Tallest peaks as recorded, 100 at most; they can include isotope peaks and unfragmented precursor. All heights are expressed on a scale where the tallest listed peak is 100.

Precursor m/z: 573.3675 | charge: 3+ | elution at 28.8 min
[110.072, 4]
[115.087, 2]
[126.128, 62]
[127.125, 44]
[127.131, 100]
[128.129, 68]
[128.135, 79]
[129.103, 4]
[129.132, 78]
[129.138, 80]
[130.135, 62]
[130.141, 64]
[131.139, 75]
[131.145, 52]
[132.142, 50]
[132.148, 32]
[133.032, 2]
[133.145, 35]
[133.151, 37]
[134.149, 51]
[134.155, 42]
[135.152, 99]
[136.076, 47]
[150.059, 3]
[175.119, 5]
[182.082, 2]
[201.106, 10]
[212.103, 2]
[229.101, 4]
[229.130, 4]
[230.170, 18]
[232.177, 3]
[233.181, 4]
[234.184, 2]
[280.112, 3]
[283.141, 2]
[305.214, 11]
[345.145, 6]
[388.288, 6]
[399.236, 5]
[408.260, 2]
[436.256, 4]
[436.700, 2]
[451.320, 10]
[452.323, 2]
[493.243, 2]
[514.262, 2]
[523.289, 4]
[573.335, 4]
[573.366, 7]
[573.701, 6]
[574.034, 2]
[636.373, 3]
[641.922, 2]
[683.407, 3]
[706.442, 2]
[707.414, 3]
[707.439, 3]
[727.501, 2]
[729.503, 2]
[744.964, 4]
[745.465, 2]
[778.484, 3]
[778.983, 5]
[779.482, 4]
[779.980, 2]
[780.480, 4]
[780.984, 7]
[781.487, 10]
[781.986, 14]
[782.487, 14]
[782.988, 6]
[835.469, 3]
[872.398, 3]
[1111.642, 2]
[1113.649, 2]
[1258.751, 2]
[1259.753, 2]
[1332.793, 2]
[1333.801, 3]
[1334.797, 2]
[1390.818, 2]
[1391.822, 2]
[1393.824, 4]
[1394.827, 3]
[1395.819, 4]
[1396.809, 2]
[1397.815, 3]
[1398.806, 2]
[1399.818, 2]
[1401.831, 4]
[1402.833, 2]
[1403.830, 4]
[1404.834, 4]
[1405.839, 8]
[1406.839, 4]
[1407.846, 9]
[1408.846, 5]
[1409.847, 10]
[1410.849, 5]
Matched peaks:
ion	m/z
y1 +K[+304.2071]	451.320
y6(2+)	641.922
b1 +[+304.2071]-M	436.256
b2 +S	523.289
b3 +L	636.373
b4 +A	707.414
b5 +Q	835.469
a1	408.260
precursor(3+)	573.366
tag ion	305.214
reporter ion	126.128
reporter ion	127.125
reporter ion	127.131
reporter ion	128.129
reporter ion	128.135
reporter ion	129.132
reporter ion	129.138
reporter ion	130.135
reporter ion	130.141
reporter ion	131.139
reporter ion	131.145
reporter ion	132.142
reporter ion	132.148
reporter ion	133.145
reporter ion	133.151
reporter ion	134.149
reporter ion	134.155
reporter ion	135.152
y1 13C	452.323
precursor(3+) 13C	573.701
precursor(3+) 13C2	574.034
Putative IDs:
#1 [+304.2071]-MSLAQK[+304.2071]K[+304.2071]	90%
PTMs: a TMTpro tag on the N-terminus, a TMTpro tag on K6 and a TMTpro tag on K7 | Precursor mass error: +3.8 ppm | Intensity explained: 78% | Bond coverage: 6 of 6 | From protein: Large ribosomal subunit protein uL18 (Rpl5, P47962) | Position in protein: 271-277 | Species: Mus musculus | Measured neutral mass: 1717.081 Da | Residues whose order the peaks leave open: none

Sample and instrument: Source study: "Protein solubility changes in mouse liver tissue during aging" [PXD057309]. Origin (species): Mus musculus. The study examines how protein solubility changes in mouse liver with age, profiling soluble and insoluble (insolubilome) protein fractions. Liver tissue fractions from mice of different ages were TMT 18-plex labelled, pooled and fractionated, so each run holds all conditions. Sample conditions: run type: fraction series; material: liver; fraction: 15. Cleavage enzyme: trypsin. Spectra from Orbitrap Exploris 480, fragmentation method HCD.